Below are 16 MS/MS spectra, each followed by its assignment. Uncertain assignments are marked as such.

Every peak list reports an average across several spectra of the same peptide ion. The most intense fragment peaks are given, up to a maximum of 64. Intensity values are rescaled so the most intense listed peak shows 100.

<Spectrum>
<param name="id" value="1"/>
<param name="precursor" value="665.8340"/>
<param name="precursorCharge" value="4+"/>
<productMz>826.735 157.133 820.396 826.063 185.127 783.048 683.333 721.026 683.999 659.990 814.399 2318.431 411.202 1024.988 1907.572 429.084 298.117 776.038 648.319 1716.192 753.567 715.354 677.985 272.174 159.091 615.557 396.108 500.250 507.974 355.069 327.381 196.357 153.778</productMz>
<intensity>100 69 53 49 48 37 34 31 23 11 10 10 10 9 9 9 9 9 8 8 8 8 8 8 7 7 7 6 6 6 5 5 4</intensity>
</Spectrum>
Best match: ALEWLADIW[+15.9949]WDDKKHYNPSLK[+15.9949]
Certainty: 15%
Could also be: ALEWLADIWW[+15.9949]DDKKHYNPSLK[+15.9949], 15%; ALEW[+15.9949]LADIWWDDKKHYNPSLK[+15.9949], 10%; ALEWLADIWWDDKKH[+15.9949]YNPSLK[+15.9949], 10%
The fragments leave the site open.
Peak labels for the leading candidate: a2 at 157.13, imm W at 159.09, b2 at 185.13, b4 at 500.25, y16(3+) at 683.33, y17(3+) at 721.03, y18(3+) at 783.05, y19(3+) at 826.06

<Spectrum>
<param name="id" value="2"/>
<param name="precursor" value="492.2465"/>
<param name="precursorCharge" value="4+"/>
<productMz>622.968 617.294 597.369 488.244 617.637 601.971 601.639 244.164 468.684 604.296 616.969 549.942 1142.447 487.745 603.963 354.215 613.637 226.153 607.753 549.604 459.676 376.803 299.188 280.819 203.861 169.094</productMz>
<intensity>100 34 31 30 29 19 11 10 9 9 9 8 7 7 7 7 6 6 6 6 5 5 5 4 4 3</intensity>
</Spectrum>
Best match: VGYM[+15.9949]HW[+15.9949]YQQKPGK[+15.9949]APK
Certainty: 40%
Could also be: VGYM[+15.9949]H[+15.9949]WYQQKPGK[+15.9949]APK, 20%; VGYM[+15.9949]HWYQQKP[+15.9949]GK[+15.9949]APK, 10%; VGYMH[+15.9949]W[+15.9949]YQQKPGK[+15.9949]APK, 10%
The fragments leave the site open.
Peak labels for the leading candidate: y2-18 at 226.15, y2 at 244.16, int(QKP) at 354.22, precursor-18(4+) at 487.75, y13(3+) at 549.60, y13(3+) iso1 at 549.94, y14(3+) at 603.96, y14(3+) iso1 at 604.30, y15(3+) at 622.97

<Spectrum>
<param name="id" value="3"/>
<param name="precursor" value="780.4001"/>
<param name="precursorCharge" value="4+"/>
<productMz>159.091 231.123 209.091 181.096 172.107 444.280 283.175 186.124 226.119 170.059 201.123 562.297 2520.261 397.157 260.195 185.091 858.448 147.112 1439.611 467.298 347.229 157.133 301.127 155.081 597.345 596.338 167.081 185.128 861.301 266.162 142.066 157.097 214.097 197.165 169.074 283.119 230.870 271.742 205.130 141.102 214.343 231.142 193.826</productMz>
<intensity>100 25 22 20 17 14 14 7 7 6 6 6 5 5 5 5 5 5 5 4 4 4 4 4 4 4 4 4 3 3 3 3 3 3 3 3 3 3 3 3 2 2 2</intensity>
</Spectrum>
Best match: Q[-17.0265]PPGKALEWLADIWWDDKKHYNPSLK
Certainty: 90%
Could also be: none in contention
Cleavages seen: 7 of 25
Peak labels: y1 at 147.11, int(PG) at 155.08, int(PS-28) at 157.10, int(AL-28) at 157.13, imm W at 159.09, int(PS-18) at 167.08, a2 at 181.10, int(PS) at 185.09, int(AL) at 185.13, int(GK) at 186.12, int(SL) at 201.12, b2 at 209.09, y2 at 260.20, int(KH) at 266.16, int(PGK) at 283.18, int(HY) at 301.13, y3 at 347.23, y4 at 444.28, int(PGKAL) at 467.30, b6 at 562.30, int(PGKALE) at 596.34, y7 at 858.45

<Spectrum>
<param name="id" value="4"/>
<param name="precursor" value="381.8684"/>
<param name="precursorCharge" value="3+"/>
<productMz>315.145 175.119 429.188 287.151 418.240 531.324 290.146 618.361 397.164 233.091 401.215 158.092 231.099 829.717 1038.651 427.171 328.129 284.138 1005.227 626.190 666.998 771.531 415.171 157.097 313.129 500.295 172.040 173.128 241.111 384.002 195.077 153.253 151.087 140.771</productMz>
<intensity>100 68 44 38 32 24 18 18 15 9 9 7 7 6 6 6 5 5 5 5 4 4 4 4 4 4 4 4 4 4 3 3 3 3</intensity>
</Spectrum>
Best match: H[+14.0157]YNPSLKDR
Certainty: 99%
Could also be: none in contention
Cleavages seen: 7 of 8
Peak labels: y1-17 at 158.09, y1 at 175.12, a2 at 287.15, y2 at 290.15, b2 at 315.15, y3-17 at 401.22, y3 at 418.24, b3 at 429.19, y4 at 531.32, y5 at 618.36

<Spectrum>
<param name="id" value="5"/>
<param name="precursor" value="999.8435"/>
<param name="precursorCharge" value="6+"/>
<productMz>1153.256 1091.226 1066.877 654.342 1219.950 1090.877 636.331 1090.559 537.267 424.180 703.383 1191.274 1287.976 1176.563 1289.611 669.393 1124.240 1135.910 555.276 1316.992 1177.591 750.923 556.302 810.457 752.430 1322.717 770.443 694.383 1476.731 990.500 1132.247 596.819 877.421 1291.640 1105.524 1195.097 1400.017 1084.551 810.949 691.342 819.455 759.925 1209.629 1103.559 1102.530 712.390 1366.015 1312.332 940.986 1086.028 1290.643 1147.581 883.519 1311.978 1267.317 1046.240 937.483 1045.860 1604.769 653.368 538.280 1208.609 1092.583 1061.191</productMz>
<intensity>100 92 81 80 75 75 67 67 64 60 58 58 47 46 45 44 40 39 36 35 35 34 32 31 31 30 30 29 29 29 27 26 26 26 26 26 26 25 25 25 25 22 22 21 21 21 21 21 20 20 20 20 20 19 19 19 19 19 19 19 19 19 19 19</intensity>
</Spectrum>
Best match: ESGPALVKPTQTLTLTC[+57.0215]TFSGFSLSTAGM[+15.9949]SVGWIRQPPGKALEWLADIWWDDKK
Certainty: 65%
Could also be: ESGPALVKPTQTLTLTC[+57.0215]TFSGFSLSTAGMSVGW[+15.9949]IRQPPGKALEWLADIWWDDKK, 20%
The fragments leave the site open.
Peak labels for the leading candidate: b5-18 at 424.18, b6-18 at 537.27, b6 at 555.28, b12-17(2+) at 596.82, b7-18 at 636.33, b7 at 654.34, y5 at 691.34, b14-18(2+) at 703.38, b14(2+) at 712.39, b15-18(2+) at 759.93, b16-18(2+) at 810.46, b16-17(2+) at 810.95, b16(2+) at 819.46, y6 at 877.42, b18-18(2+) at 940.99, y7 at 990.50, y27(3+) at 1066.88, y18(2+) at 1084.55, y28(3+) at 1090.56, y28(3+) iso1 at 1090.88, y28(3+) iso2 at 1091.23, y8 at 1105.52, y29(3+) at 1124.24, y30(3+) at 1153.26, y9 at 1176.56, b12 at 1209.63, y32(3+) at 1219.95, y34(3+) at 1287.98, y35(3+) at 1316.99, b13 at 1322.72, y36(3+) at 1366.02, y12 at 1604.77

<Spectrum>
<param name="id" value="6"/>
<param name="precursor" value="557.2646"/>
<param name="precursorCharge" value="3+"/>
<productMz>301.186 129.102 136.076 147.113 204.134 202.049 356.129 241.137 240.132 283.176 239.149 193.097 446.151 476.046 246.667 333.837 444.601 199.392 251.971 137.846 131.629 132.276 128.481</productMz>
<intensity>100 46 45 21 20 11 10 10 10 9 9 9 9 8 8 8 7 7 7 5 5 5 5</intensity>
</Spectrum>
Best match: VGYM[+15.9949]HW[+15.9949]YQQK[+15.9949]PGK
Certainty: 50%
Could also be: VGYM[+15.9949]H[+15.9949]WYQQK[+15.9949]PGK, 25%; VGYMH[+15.9949]W[+15.9949]YQQK[+15.9949]PGK, 10%
The fragments leave the site open.
Peak labels for the leading candidate: a2 at 129.10, imm Y at 136.08, y1 at 147.11, y2 at 204.13, y3-18 at 283.18, y3 at 301.19

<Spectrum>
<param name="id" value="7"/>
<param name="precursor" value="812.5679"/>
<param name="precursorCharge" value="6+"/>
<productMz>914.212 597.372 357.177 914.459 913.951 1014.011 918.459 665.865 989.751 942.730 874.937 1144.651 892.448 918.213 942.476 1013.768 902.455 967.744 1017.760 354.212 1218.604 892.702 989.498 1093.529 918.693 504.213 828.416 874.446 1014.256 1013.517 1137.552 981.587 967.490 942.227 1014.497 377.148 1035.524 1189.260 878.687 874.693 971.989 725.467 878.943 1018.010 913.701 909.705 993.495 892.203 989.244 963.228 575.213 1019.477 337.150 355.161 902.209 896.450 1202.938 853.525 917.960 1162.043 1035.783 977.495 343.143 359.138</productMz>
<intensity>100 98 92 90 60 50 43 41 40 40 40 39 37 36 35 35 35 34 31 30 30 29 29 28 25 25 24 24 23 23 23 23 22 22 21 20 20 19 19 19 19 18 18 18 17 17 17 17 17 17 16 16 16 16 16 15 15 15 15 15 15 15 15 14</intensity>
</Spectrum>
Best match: DIQM[+15.9949]TQSPSTLSASVGDRVTITC[+57.0215]SASSRVGYMHWYQQKPGKAPK
Certainty: 30%
Could also be: DIQMTQSPSTLSASVGDRVTITC[+57.0215]SASSRVGYM[+15.9949]HWYQQKPGKAPK, 15%
The fragments leave the site open.
Peak labels for the leading candidate: int(QKP) at 354.21, b3 at 357.18, int(QM[+15.9949]T-18) at 359.14, int(QM[+15.9949]T) at 377.15, b4 at 504.21, y6 at 597.37, y11(2+) at 665.87, y7 at 725.47, y8 at 853.53, y9 at 981.59, b21-18(2+) at 1093.53, y10 at 1144.65, y32(3+) at 1189.26

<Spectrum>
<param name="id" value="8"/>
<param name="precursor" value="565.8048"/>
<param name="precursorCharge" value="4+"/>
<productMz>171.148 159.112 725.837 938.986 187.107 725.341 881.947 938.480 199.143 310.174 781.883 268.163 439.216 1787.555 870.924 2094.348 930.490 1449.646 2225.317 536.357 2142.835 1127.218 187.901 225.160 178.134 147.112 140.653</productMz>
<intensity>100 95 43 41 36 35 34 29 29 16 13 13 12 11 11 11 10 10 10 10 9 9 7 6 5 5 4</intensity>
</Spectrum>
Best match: VVSVLTVLHQDW[+15.9949]LNGK[+15.9949]EYK
Certainty: 55%
Could also be: VVSVLTVLH[+15.9949]QDWLNGK[+15.9949]EYK, 30%
The fragments leave the site open.
Peak labels for the leading candidate: y1 at 147.11, int(VS-28) at 159.11, a2 at 171.15, int(VS) at 187.11, b2 at 199.14, b3-18 at 268.16, y2 at 310.17, y3 at 439.22, y11(2+) at 725.34, y11(2+) iso1 at 725.84, y12(2+) at 781.88, y14(2+) at 881.95, y15(2+) at 938.48, y15(2+) iso1 at 938.99

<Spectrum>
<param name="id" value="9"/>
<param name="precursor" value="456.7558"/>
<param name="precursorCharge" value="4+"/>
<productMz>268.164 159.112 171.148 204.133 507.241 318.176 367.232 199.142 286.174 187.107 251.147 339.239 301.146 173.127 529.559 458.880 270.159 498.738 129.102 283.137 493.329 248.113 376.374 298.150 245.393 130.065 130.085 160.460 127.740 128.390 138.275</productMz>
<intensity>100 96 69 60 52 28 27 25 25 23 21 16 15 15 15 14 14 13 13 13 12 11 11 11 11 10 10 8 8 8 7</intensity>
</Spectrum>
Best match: VVSVLTVLHQDW[+15.9949]LNGK
Certainty: 60%
Could also be: VVSVLTVLH[+15.9949]QDWLNGK, 25%
The fragments leave the site open.
Peak labels for the leading candidate: y1-18 at 129.10, y1-17 at 130.09, a2 at 171.15, y2-17 at 187.11, b2 at 199.14, y2 at 204.13, int(LH) at 251.15, b3-18 at 268.16, b3 at 286.17, y3-17 at 301.15, y3 at 318.18, b4-18 at 367.23, y8(2+) at 507.24

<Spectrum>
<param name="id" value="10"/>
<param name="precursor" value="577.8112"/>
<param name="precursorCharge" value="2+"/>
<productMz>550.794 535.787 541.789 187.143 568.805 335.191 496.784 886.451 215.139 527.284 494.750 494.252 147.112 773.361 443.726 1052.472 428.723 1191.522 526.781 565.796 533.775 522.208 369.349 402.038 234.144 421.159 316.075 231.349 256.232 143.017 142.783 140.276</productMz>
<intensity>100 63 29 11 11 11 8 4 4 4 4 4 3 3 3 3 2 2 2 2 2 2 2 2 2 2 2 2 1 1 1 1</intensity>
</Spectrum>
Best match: LTISK[+162.0528]DTSK
Certainty: 90%
Could also be: none in contention
Cleavages seen: 4 of 8
Peak labels: y1 at 147.11, a2 at 187.14, b2 at 215.14, y2 at 234.14, y3 at 335.19, precursor-18(2+) at 568.81

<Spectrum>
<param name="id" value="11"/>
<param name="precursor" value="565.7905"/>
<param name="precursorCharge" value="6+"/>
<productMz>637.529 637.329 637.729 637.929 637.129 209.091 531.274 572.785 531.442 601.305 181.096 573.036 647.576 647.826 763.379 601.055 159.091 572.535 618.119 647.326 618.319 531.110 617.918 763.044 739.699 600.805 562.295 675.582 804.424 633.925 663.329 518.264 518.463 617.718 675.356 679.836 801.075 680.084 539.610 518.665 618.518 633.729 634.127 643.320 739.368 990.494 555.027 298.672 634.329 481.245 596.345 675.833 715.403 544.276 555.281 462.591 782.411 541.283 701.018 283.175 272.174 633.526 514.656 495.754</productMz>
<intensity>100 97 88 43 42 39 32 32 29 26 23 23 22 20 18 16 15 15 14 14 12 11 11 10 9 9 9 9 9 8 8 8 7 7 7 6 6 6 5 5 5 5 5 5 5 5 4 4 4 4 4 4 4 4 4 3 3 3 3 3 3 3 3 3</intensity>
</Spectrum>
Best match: Q[-17.0265]PPGKALEWLADIWWDDKKHYNPSLKDR
Certainty: 90%
Could also be: none in contention
Cleavages seen: 11 of 27
Peak labels: imm W at 159.09, a2 at 181.10, b2 at 209.09, y11(3+) at 462.59, b9(2+) at 495.75, y26(6+) at 531.11, y26(6+) iso1 at 531.27, y26(6+) iso2 at 531.44, b6-18 at 544.28, b6 at 562.30, y14(3+) at 601.31, y15(3+) at 663.33, y16(3+) at 701.02, y6 at 715.40, y17(3+) at 739.37, y17(3+) iso1 at 739.70, y18(3+) at 763.04, y18(3+) iso1 at 763.38, b8 at 804.42, b9 at 990.49

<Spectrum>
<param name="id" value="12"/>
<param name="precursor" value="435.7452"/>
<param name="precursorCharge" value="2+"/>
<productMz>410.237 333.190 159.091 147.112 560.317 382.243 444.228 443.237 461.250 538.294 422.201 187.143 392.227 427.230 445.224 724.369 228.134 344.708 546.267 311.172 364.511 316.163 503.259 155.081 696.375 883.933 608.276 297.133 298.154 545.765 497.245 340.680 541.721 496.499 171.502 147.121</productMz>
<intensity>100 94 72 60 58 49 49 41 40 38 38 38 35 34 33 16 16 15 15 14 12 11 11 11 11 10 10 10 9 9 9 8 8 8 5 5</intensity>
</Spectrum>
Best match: E[-18.0106]AKVQWK
Certainty: 99%
Could also be: none in contention
Cleavages seen: 5 of 6
Peak labels: y1 at 147.11, a2 at 155.08, imm W at 159.09, int(VQ) at 228.13, b3 at 311.17, y2-17 at 316.16, y2 at 333.19, y5(2+) at 344.71, a4 at 382.24, b4-18 at 392.23, b4 at 410.24, precursor-17(2+) at 427.23, y3-18 at 443.24, y3 at 461.25, b5 at 538.29, y4 at 560.32, a6 at 696.38, b6 at 724.37

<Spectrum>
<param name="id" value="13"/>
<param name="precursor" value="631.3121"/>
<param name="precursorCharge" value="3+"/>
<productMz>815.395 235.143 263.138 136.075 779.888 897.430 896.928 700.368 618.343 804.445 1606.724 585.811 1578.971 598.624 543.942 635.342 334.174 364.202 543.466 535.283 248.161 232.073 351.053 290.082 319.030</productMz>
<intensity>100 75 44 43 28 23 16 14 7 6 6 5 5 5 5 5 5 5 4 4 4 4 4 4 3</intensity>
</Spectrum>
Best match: VYAC[+57.0215]EVTHQGLSSPVTK[+15.9949]
Certainty: 90%
Could also be: none in contention
Cleavages seen: 7 of 16
Peak labels: imm Y at 136.08, int(AC[+57.0215]) at 232.07, a2 at 235.14, b2 at 263.14, int(C[+57.0215]E) at 290.08, b3 at 334.17, y10(2+) at 535.28, y11(2+) at 585.81, y12(2+) at 635.34, y8 at 804.45, y15(2+) at 815.40, y16(2+) at 896.93, y16(2+) iso1 at 897.43

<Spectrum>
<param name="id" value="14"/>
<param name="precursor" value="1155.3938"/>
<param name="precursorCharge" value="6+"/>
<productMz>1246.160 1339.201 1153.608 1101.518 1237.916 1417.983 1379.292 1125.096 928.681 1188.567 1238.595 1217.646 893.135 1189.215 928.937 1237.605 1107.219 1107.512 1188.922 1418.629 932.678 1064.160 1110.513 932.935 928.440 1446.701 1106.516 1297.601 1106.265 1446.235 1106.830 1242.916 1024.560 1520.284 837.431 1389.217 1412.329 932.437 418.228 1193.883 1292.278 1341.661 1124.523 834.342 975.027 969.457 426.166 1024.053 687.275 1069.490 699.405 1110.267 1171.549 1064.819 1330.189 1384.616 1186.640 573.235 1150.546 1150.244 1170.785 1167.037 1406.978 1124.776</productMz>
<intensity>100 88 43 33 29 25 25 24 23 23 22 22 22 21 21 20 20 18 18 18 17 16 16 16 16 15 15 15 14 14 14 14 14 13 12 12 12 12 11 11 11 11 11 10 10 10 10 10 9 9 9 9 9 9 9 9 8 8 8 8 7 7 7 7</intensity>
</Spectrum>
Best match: DTSKNQVVLKVTNMDPADTATYYC[+57.0215]ARDM[+15.9949]IFNFYFDVWGQGTTVTVSSASTKGPSVFPLAPSSK
Certainty: 40%
Could also be: DTSKNQVVLKVTNM[+15.9949]DPADTATYYC[+57.0215]ARDMIFNFYFDVWGQGTTVTVSSASTKGPSVFPLAPSSK, 10%
The fragments leave the site open.
Peak labels for the leading candidate: y4 at 418.23, int(YFD) at 426.17, int(FYFD) at 573.24, y7 at 699.41, b15(2+) at 837.43, y27(3+) at 893.14, y21(2+) at 1024.05, y21(2+) iso1 at 1024.56, b21-18(2+) at 1106.52, b29(3+) at 1106.83, y23(2+) at 1125.10, y24(2+) at 1153.61, y12 at 1186.64, b22-17(2+) at 1188.57, b31(3+) at 1193.88, y25(2+) at 1217.65, y26-17(2+) at 1237.61, b32(3+) at 1242.92, y26(2+) at 1246.16, y27-18(2+) at 1330.19, y27(2+) at 1339.20, b35(3+) at 1384.62, y29(2+) at 1446.24

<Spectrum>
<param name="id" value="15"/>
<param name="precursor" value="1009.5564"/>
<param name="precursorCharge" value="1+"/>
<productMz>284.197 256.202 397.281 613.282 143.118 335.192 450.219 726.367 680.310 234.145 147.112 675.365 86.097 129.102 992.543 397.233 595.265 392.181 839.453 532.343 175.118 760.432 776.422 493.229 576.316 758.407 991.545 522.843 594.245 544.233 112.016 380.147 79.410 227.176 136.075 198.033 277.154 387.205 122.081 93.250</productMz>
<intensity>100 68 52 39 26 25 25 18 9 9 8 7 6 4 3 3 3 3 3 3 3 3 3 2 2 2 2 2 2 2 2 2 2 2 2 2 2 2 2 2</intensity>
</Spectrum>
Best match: L[+57.0215]LIYDTSK
Certainty: 99%
Could also be: none in contention
Cleavages seen: 7 of 7
Peak labels: imm L/I at 86.10, y1-18 at 129.10, imm Y at 136.08, a1 at 143.12, y1 at 147.11, int(LI) at 227.18, y2 at 234.15, a2 at 256.20, int(IY) at 277.15, b2 at 284.20, y3 at 335.19, int(YDT) at 380.15, int(IYD) at 392.18, b3 at 397.28, y4 at 450.22, int(IYDT) at 493.23, y5 at 613.28, b5 at 675.37, y6 at 726.37, b6-18 at 758.41, b6 at 776.42, y7 at 839.45, precursor-18 at 991.55

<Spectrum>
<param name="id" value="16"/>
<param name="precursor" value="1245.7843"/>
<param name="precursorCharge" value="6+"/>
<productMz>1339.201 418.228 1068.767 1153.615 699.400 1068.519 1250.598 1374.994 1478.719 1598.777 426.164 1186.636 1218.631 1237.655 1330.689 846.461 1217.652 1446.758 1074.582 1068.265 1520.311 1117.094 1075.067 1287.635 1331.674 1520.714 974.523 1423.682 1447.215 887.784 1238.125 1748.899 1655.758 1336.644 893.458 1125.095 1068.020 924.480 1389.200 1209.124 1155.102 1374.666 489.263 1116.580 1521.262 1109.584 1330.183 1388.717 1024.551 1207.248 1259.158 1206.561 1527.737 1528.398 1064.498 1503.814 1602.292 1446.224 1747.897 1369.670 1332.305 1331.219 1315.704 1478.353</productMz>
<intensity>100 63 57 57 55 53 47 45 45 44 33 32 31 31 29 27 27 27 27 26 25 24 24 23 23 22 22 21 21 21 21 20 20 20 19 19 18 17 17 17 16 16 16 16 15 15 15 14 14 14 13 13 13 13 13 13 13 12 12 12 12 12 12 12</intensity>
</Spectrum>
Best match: LTISKDTSKNQVVLKVTNM[+15.9949]DPADTATYYC[+57.0215]ARDMIFNFYFDVWGQGTTVTVSSASTKGPSVFPLAPSSK
Certainty: 65%
Could also be: LTISKDTSKNQVVLKVTNMDPADTATYYC[+57.0215]ARDM[+15.9949]IFNFYFDVWGQGTTVTVSSASTKGPSVFPLAPSSK, 20%
The fragments leave the site open.
Peak labels for the leading candidate: y4 at 418.23, int(YFD) at 426.16, y5 at 489.26, y7 at 699.40, b8 at 846.46, b9 at 974.52, y22(2+) at 1074.58, y22(2+) iso1 at 1075.07, b20(2+) at 1116.58, b20(2+) iso1 at 1117.09, y23(2+) at 1125.10, y24(2+) at 1153.62, y12 at 1186.64, y25-17(2+) at 1209.12, y25(2+) at 1217.65, y26-17(2+) at 1237.66, b34(3+) at 1287.64, b12 at 1315.70, y27-18(2+) at 1330.18, y27-17(2+) at 1330.69, b35(3+) at 1336.64, y27(2+) at 1339.20, b36(3+) at 1374.67, b36(3+) iso1 at 1374.99, y28(2+) at 1388.72, y28(2+) iso1 at 1389.20, b37(3+) at 1423.68, y29(2+) at 1446.22, y18 at 1747.90, y18 iso1 at 1748.90

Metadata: The experiment used HCD for fragmentation.